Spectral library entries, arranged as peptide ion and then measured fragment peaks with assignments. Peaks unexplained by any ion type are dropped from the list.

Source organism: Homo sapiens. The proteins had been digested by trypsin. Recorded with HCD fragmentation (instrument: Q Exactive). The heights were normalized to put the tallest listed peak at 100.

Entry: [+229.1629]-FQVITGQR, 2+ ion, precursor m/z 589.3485
120.081	11	immonium F
158.093	10	y1-NH3
175.119	33	y1
230.170	100	whole tag
343.172	4	y3-NH3
349.243	7	a1
377.238	9	b1
505.296	22	b2
574.329	4	y5
576.372	7	a3
604.366	27	b3
673.398	5	y6
717.451	13	b4
801.461	9	y7
818.495	5	b5
Confidence: almost certain

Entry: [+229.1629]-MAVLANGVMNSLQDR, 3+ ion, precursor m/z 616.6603
144.076	6	NG-CO internal
158.092	8	y1-NH3
172.072	10	NG internal
175.119	38	y1
185.128	2	LA internal
186.087	9	AN internal
202.082	7	NS internal
230.170	27	whole tag
242.149	2	LQ internal
243.108	5	ANG internal
246.090	3	MN internal
271.139	2	NGV internal
273.119	3	y2-NH3
290.146	7	y2
297.156	9	NSL-H2O internal
315.112	5	MNS-H2O internal
315.166	2	NSL internal
333.122	8	MNS internal
333.216	2	a1
356.192	2	LANG internal
361.211	18	b1
400.194	2	y3-H2O
401.179	11	y3-NH3
404.253	6	a2
418.203	10	y3
432.248	55	b2
503.321	12	a3
531.317	100	b3
618.320	18	y5
644.400	81	b4
687.442	3	a5
715.336	8	y6-NH3
715.436	35	b5
732.363	39	y6
829.483	12	b6
846.378	6	y7-NH3
858.509	2	a7
863.403	52	y7
868.489	3	b7-H2O
886.500	30	b7
962.471	3	y8
Confidence: almost certain

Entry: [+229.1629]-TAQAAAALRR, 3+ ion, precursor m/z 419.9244
143.081	5	AA internal
157.108	5	y1-H2O
158.092	15	y1-NH3
175.119	100	y1
200.103	5	AQ internal
214.119	5	AAA internal
230.170	46	whole tag
258.174	5	y4²⁺
293.693	4	y5²⁺
331.218	28	b1
364.730	5	y7²⁺
374.260	5	a2
402.255	46	b2
427.278	13	y3-NH3
464.277	16	y9²⁺
498.316	24	y4-NH3
502.318	14	a3
515.341	5	y4
530.314	81	b3
569.352	32	y5-NH3
584.326	4	b4-NH3
586.378	13	y5
601.350	60	b4
640.388	18	y6-NH3
644.393	4	a5
657.418	5	y6
672.389	16	b5
711.425	12	y7-NH3
728.452	11	y7
743.426	5	b6
856.518	4	y8
Confidence: almost certain